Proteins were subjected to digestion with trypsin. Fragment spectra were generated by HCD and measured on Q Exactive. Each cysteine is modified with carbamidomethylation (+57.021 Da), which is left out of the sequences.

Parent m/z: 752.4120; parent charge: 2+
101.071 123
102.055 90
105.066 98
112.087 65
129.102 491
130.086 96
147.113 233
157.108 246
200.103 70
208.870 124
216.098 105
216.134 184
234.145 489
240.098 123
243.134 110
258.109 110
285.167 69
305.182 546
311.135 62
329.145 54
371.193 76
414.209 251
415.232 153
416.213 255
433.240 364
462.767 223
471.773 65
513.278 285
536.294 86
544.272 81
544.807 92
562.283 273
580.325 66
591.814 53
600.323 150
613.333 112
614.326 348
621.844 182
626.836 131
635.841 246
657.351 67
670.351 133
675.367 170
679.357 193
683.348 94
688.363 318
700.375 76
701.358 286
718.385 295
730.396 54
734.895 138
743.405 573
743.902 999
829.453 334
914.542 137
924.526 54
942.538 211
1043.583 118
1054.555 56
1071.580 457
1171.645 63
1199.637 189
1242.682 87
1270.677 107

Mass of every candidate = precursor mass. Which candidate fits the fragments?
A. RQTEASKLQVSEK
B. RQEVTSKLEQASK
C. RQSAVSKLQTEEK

The answer is B. Matched b and y ions: 3 for A, 22 for B and 3 for C.

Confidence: confident, 99%
Explained peaks: 147.11 = y1 +K | 234.15 = y2 +S | 305.18 = y3 +A | 433.24 = y4 +Q | 562.28 = y5 +E | 675.37 = y6 +L | 285.17 = b2 +RQ | 414.21 = b3 +E | 513.28 = b4 +V | 614.33 = b5 +T | 701.36 = b6 +S | 829.45 = b7 +K | 415.23 = b7²⁺ | 942.54 = b8 +L | 471.77 = b8²⁺ | 1071.58 = b9 +E | 536.29 = b9²⁺ | 1199.64 = b10 +Q | 600.32 = b10²⁺ | 1270.68 = b11 +A | 635.84 = b11²⁺ | 679.36 = b12²⁺ +S | 129.10 = y1-H2O | 130.09 = y1-NH3 | 216.13 = y2-H2O | 416.21 = y4-NH3 | 544.27 = y5-H2O | 657.35 = y6-H2O | 683.35 = b6-H2O | 924.53 = b8-H2O | 462.77 = b8-H2O²⁺ | 1054.56 = b9-NH3 | 591.81 = b10-NH3²⁺ | 626.84 = b11-H2O²⁺ | 670.35 = b12-H2O²⁺ | 914.54 = a8 | 1043.58 = a9 | 1171.65 = a10 | 1242.68 = a11 | 743.41 = p-H2O²⁺ | 743.90 = p-NH3²⁺ | 200.10 = internal QA | 240.10 = internal QE-H2O | 243.13 = internal LE | 258.11 = internal QE | 311.14 = internal EQA-H2O | 329.15 = internal EQA | 371.19 = internal LEQ | 101.07 = imm(Q) | 102.06 = imm(E) | 112.09 = imm(R-NH3)